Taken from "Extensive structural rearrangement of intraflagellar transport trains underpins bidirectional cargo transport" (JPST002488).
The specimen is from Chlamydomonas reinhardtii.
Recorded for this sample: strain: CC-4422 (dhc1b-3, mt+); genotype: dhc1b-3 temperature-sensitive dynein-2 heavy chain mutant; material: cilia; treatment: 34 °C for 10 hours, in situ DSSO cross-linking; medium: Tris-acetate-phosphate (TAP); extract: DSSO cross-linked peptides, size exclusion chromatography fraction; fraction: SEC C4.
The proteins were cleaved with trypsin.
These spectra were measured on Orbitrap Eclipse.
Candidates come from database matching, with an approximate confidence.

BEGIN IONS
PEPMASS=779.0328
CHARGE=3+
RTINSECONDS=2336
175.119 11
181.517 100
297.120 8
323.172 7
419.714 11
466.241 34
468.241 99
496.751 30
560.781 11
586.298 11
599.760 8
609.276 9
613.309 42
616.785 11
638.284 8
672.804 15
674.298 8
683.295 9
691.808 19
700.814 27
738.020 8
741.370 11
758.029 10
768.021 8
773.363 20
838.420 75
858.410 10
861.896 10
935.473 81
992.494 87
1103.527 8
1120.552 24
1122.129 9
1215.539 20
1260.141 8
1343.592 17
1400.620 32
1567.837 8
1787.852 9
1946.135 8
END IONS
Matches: {"FTSHLGTNNGGEQGPPQFGSFR": "high"}
Elemental formula: C102H147N31O33
Monoisotopic mass: 2334.0778 Da
Precursor error: -0.5 ppm
Protein: PAS domain-containing protein (CHLRE_17g698903v5, A0A2K3CNT5)
Protein positions: 3381-3402
Taxon: Chlamydomonas reinhardtii
Neutral mass: 2334.077 Da
Stretches of unproven order: F1-L5, G6-N8, N9-E12, G19-F21
Ion assignments: y1 at 175.119 | y4 at 466.241 | y5 at 613.309 | y6 at 741.370 | y7 at 838.420 | y7^2+ at 419.714 | y8 at 935.473 | y8^2+ at 468.241 | y9 at 992.494 | y9^2+ at 496.751 | y10 at 1120.552 | y10^2+ at 560.781 | b5 at 586.298 | b8 at 858.410 | b12 at 1215.539 | b13 at 1343.592 | b14 at 1400.620 | b14^2+ at 700.814 | b17^2+ at 861.896 | y10-17 at 1103.527 | y11-17^2+ at 616.785 | b12-17^2+ at 599.760 | b14-18^2+ at 691.808 | precursor-17^3+ at 773.363 | int. PPQ at 323.172